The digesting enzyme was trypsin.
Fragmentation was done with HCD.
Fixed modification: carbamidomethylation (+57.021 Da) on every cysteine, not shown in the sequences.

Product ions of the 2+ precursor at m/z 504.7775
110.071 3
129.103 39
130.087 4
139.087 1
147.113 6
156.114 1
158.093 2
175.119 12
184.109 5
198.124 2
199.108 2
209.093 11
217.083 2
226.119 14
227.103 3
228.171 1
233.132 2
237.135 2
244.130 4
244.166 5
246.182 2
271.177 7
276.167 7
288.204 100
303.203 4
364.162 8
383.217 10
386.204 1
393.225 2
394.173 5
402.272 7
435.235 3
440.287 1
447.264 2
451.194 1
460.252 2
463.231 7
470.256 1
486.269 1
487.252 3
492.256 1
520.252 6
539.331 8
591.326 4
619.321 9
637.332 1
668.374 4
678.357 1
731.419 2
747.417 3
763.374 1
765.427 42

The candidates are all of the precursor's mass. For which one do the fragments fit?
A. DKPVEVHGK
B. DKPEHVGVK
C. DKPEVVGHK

DKPEHVGVK (B). Counting the matched b and y ions gives 6 for A, 11 for B and 7 for C.

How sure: 99%
Fragment assignments: 110.071 (imm(H)) | 129.103 (y1-H2O) | 130.087 (y1-NH3) | 147.113 (y1) | 226.119 (b2-H2O) | 227.103 (b2-NH3) | 228.171 (y2-H2O) | 244.130 (b2) | 246.182 (y2) | 303.203 (y3) | 364.162 (internal-PEH) | 383.217 (y7^2+) | 393.225 (internal-HVGV) | 402.272 (y4) | 447.264 (y8^2+) | 463.231 (internal-PEHV) | 492.256 (internal-KPEH) | 520.252 (internal-PEHVG) | 539.331 (y5) | 619.321 (internal-PEHVGV) | 668.374 (y6) | 747.417 (y7-H2O) | 763.374 (b7) | 765.427 (y7)